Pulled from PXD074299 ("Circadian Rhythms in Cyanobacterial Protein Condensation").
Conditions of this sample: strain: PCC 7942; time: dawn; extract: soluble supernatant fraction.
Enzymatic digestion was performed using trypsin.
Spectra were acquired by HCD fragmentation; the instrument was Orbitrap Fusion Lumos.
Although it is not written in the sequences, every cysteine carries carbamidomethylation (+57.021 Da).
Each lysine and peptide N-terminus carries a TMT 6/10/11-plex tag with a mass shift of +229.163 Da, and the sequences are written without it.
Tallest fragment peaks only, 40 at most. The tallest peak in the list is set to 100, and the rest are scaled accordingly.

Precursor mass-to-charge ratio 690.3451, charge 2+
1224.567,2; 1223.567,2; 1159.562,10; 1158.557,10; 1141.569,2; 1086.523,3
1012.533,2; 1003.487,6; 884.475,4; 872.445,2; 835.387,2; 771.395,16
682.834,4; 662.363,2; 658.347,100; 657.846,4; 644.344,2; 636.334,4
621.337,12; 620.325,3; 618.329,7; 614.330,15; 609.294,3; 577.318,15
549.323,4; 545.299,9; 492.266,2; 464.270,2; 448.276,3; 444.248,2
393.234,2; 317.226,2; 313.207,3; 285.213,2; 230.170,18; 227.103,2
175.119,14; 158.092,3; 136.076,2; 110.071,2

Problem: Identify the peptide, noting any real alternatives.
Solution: M[+15.9949]MTPELQER
How sure: 95%
Other contenders: -

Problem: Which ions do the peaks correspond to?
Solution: precursor-CH4SO^2 = 658.347; tag ion = 230.170; y6 = 771.395; y1 = 175.119; y4 = 545.299; y8 = 1003.487; b6-CH4SO = 884.475; b3 = 609.294; y1-NH3 = 158.092; y7 = 872.445; b5 = 835.387; b2-CH4SO = 444.248; b8-CH4SO = 1141.569; b7-CH4SO = 1012.533

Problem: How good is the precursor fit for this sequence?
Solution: Since the calculated m/z is 690.3467, the error works out to -2.3 ppm.

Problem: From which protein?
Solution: Glutaredoxin (Synpcc7942_1145, Q31P44), residues 1 to 9.